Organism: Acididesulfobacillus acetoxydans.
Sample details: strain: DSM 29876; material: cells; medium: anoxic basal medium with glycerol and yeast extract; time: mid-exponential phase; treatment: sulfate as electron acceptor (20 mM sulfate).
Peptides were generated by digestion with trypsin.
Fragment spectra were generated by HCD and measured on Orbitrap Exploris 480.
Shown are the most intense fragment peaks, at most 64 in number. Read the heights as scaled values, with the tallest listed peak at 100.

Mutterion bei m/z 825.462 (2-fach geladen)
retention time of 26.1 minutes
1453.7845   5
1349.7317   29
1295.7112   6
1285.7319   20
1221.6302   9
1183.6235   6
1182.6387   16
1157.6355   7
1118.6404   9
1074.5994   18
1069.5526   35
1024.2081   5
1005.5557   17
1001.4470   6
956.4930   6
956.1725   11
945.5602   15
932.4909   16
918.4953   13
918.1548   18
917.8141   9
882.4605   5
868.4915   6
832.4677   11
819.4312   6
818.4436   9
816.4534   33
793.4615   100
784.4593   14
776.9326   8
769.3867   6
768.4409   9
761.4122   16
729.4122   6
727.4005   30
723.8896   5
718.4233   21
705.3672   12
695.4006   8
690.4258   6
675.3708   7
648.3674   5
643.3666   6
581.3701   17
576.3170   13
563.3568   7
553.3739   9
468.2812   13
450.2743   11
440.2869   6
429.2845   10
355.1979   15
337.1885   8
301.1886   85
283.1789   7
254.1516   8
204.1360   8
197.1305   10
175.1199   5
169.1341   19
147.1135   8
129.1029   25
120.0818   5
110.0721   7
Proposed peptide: PVGTLLHNIEM(+15.99)KPGK, probability 0.99
Mods: oxidation on M11; Molecular formula: C73H124N20O21S; Explained intensity: 82%; Backbone bonds with an ion: 14 of 14; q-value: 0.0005; Protein match: Large ribosomal subunit protein uL2 (rplB, A0A8S0WLR4); Measured neutral mass: 1648.909 Da; Order taken from the database: none
Assignments:
1453.7845   5 y13
1349.7317   29 b12
1295.7112   6 y11
1285.7319   20 b12-64
1221.6302   9 b11
1183.6235   6 none
1182.6387   16 y10
1157.6355   7 b11-64
1118.6404   9 y10-64
1074.5994   18 b10
1069.5526   35 y9
1024.2081   5 none
1005.5557   17 y9-64
1001.4470   6 none
956.4930   6 none
956.1725   11 none
945.5602   15 b9
932.4909   16 y8
918.4953   13 none
918.1548   18 none
917.8141   9 none
882.4605   5 none
868.4915   6 y8-64
832.4677   11 b8
819.4312   6 none
818.4436   9 y7
816.4534   33 parent-18^2
793.4615   100 parent-64^2
784.4593   14 none
776.9326   8 y14^2
769.3867   6 none
768.4409   9 none
761.4122   16 none
729.4122   6 none
727.4005   30 y13^2
723.8896   5 b13^2
718.4233   21 b7
705.3672   12 y6
695.4006   8 y13-64^2
690.4258   6 none
675.3708   7 b12^2
648.3674   5 y11^2
643.3666   6 none
581.3701   17 b6
576.3170   13 y5
563.3568   7 b6-18
553.3739   9 a6
468.2812   13 b5
450.2743   11 b5-18
440.2869   6 a5
429.2845   10 y4
355.1979   15 b4
337.1885   8 b4-18
301.1886   85 y3
283.1789   7 y3-18
254.1516   8 b3
204.1360   8 y2
197.1305   10 b2
175.1199   5 none
169.1341   19 a2
147.1135   8 y1
129.1029   25 y1-18
120.0818   5 none
110.0721   7 immonium H